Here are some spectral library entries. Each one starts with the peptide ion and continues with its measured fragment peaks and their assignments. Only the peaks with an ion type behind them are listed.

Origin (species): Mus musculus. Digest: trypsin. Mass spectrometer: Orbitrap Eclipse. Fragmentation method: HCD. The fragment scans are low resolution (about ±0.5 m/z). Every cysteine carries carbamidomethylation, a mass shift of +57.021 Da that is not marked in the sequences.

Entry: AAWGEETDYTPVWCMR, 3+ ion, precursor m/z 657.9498
BEGIN PEAKS
[424.91,59] y6++
[466.28,13] y3+
[515.29,9] b5+
[553.62,49] b10-H2O++
[652.35,56] y4+
[653.49,10] y4+ M+1
[751.36,15] y5+
[752.34,9] y5+ M+1
[831.32,7] y6-NH3+
[848.41,100] y6+
[849.58,29] y6+ M+1
[860.36,13] b8+
[949.38,7] y7+
[1023.54,10] b9+
END PEAKS
Certainty: 0.99

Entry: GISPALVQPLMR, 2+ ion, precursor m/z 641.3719
BEGIN PEAKS
[426.26,28] b5+
[512.87,100] y9++
[539.28,38] b6+
[626.44,37] y5-H2O+
[632.34,40] p-H2O++
[644.36,35] y5+
[743.39,65] y6+
[856.55,46] y7+
[927.67,26] y8+
[1024.62,50] y9+
END PEAKS
Certainty: 0.99

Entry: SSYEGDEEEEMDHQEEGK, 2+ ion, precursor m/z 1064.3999
BEGIN PEAKS
[204.23,91] y2+
[320.12,45] b3-H2O+
[333.11,43] y3+
[590.06,44] y5+
[710.21,46] y6-NH3+
[727.25,71] y6+
[842.34,63] y7+
[879.33,49] b8-H2O+
[895.82,44] y15++
[973.41,100] y8+
[977.56,57] y16++
[1020.89,45] y17++
END PEAKS
Certainty: 0.99

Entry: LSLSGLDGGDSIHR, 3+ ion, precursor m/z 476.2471
BEGIN PEAKS
[201.07,76] b2+
[296.22,18] b3-H2O+
[312.24,22] y2+
[371.09,18] y7++
[428.84,23] y8++
[485.26,20] y9++
[512.37,32] y4+
[513.88,56] y10++
[548.47,30] y11-H2O++
[557.37,61] y11++
[627.45,22] y5+
[684.27,17] y6+
[741.38,71] y7+
[839.42,25] y8-NH3+
[856.35,100] y8+
[1026.49,19] y10+
END PEAKS
Certainty: 0.99

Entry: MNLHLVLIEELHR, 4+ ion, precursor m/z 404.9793
BEGIN PEAKS
[213.17,27] y3++
[312.04,32] y2+
[398.75,16] y6++
[425.19,31] y3+
[496.10,17] b4+ or y12+++
[554.22,58] y4+
[683.35,100] y5+
[684.40,21] y5+ M+1
[796.49,27] y6+
[909.59,17] y7+
END PEAKS
Certainty: 0.99

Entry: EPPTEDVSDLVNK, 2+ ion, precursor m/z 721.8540
BEGIN PEAKS
[199.12,36] a2+
[243.23,35] y2-H2O+
[261.12,44] y2+
[425.10,61] b4+
[608.68,85] y11++
[657.46,50] y12++ or y6-H2O+
[675.33,33] y6+
[713.14,39] p-H2O++
[889.49,100] y8+
[1000.48,37] y9-H2O+
[1018.50,46] y9+
END PEAKS
Certainty: 0.99